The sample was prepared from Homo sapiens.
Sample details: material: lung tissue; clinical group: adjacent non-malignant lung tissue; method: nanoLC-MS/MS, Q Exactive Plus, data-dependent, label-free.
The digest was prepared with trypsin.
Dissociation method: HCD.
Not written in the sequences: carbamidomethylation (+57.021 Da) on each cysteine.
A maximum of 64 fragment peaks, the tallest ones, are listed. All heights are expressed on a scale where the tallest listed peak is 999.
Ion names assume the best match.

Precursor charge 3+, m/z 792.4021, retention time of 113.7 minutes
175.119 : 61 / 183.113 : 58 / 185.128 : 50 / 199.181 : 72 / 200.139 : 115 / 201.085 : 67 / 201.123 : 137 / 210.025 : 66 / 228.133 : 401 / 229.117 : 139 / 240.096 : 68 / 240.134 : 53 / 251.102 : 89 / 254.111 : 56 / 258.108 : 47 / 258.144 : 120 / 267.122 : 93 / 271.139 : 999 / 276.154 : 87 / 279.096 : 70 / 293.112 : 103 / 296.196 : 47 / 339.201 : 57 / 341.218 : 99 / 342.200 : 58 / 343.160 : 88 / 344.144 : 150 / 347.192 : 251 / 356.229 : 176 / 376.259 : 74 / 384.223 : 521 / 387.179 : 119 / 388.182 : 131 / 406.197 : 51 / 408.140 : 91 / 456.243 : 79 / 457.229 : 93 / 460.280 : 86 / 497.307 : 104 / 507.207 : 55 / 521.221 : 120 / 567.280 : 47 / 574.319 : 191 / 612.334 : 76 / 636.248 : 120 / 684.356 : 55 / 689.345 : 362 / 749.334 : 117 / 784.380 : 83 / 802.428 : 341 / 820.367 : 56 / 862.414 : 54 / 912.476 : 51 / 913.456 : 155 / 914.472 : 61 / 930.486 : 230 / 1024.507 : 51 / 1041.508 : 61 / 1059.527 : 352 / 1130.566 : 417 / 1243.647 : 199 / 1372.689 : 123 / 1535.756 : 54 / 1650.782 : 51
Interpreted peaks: 271.139 = b(2); 384.223 = b(3); 1130.566 = y(10); 228.133 = NL internal; 689.345 = y(6); 1059.527 = y(9); 802.428 = y(7); 347.192 = y(3); 930.486 = y(8); 1243.647 = y(11); 574.319 = y(5); 356.229 = a(3); 913.456 = y(8)-NH3; 344.144 = DLD internal; 229.117 = LD internal; 201.123 = LD-CO internal; 1372.689 = y(12); 258.144 = y(2)-H2O; 521.221 = LDYE internal; 200.139 = NL-CO internal; 497.307 = b(4); 293.112 = YE internal; 341.218 = NLL internal; 457.229 = y(8)-NH3²⁺; 408.140 = DYE internal; 251.102 = DY-CO internal; 343.160 = LDN internal; 276.154 = y(2); 460.280 = y(4); 456.243 = NLLD internal; 612.334 = b(5); 279.096 = DY internal; 240.096 = EQ-H2O internal; 201.085 = AE internal; 342.200 = LLD internal; 254.111 = b(2)-NH3; 507.207 = DLDY internal; 1535.756 = y(13); 1650.782 = y(14); 912.476 = y(8)-H2O; 406.197 = YEL internal; 185.128 = LA internal; 258.108 = EQ internal
Sequences that fit:
* (+43.01)-LNLLDLDYELAEQLDNIAEK, 0.99
Mods: carbamylation on the N-terminus
Chemical formula: C104H167N25O38
Theoretical neutral mass: 2374.1904 Da
Precursor mass error: -2.5 ppm
Protein match: Collagen alpha-3(VI) chain (COL6A3, P12111)
Position in protein: 2008-2027
Observed mass: 2374.184 Da
Order not shown by the fragments: L1-N2, E19-K20